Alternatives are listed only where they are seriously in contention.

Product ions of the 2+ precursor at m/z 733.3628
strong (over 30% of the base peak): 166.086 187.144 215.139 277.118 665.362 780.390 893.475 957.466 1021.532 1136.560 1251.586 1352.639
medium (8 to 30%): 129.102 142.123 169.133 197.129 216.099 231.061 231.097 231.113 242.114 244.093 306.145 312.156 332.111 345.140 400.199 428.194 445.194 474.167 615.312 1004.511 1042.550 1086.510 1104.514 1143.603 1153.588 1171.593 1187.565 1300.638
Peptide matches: {"LTDDQLDRLTEF": "99%"}
Modified residues: none | Elemental formula: C63H100N16O24 | Theoretical neutral mass: 1464.7096 Da | Bonds covered: 10 of 11 | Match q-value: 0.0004 | Protein's organism: Caenorhabditis elegans | Precursor neutral mass: 1464.711 Da | Stretches of unproven order: L9-T10
Fragment annotation: y1 (166.086), a2 (187.144), b2-18 (197.129), b2 (215.139), int DQ-28 (216.099), int DD (231.061), int TE (231.097), int DQ (244.093), y2-18 (277.118), b3-18 (312.156), int TDD (332.111), b4 (445.194), y5 (665.362), y6 (780.390), y7 (893.475), b8 (957.466), y8-17 (1004.511), y8 (1021.532), y9 (1136.560), a10 (1143.603), b10-18 (1153.588), b10 (1171.593), y10 (1251.586), b11 (1300.638), y11 (1352.639)

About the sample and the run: The sample comes from Caenorhabditis elegans. The sample was digested using chymotrypsin.